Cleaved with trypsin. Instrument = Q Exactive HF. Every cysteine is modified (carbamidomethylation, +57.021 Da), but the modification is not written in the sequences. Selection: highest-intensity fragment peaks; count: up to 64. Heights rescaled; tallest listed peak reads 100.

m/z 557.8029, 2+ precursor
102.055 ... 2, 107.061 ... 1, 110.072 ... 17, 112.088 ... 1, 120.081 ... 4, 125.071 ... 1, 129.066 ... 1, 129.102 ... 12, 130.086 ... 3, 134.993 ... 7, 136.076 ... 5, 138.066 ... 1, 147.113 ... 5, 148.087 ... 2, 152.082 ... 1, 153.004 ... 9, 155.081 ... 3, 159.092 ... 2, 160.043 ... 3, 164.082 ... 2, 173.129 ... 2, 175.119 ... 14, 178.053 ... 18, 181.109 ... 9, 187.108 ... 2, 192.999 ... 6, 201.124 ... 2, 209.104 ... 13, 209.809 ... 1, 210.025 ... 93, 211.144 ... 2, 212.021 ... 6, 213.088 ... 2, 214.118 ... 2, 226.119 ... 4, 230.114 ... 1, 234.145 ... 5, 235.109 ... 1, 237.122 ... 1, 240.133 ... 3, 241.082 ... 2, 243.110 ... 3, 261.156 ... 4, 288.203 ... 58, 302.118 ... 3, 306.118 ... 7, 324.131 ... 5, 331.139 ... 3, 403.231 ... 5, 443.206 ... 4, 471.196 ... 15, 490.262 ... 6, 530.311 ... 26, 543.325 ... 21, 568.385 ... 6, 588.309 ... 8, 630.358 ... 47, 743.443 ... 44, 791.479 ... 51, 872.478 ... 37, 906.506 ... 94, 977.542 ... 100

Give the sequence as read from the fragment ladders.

Neutral mass 1113.591 Da (precursor m/z 557.8029, 2+).

The y ions, taken from the C-terminus, build up from water plus a proton (19.018):
y1 175.119: +156.101 = R
y2 288.203: +113.084 = L/I
y3 403.231: +115.028 = D
y? 791.479: +388.248 = a gap that this step does not resolve
y? 906.506: +115.027 = D
y? 977.542: +71.036 = A
Subtracting the last y ion from MH+: 137.06 = H

b series, reading in from the N-terminus, initial value a proton (1.007):
b2 209.104: +208.097 = a gap that may be A + H (this step gives no order)
b3 324.131: +115.027 = D
b4 471.196: +147.065 = F

The complement of y 403.231 lies 241.18 from b 471.196: a gap that may be K + L/I (this step gives no order)

So far the sequence reads HADF<gap 241.18>DLR, with masses in place of the unread parts. L stands for leucine or isoleucine, which have the same mass.

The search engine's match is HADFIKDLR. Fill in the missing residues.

- IK: calculated 241.179, observed 241.18
Peptide mass: 1113.593 Da (calculated).

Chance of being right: 99%
Peaks accounted for:
ion	m/z
y8	977.542
y7	906.506
y2	288.203
y6	791.479
immonium H	110.072
b4	471.196
y1	175.119
b2	209.104
a2	181.109
b3-H2O	306.118
y3	403.231
b3	324.131
a4	443.206
immonium F	120.081
immonium R-NH3	112.088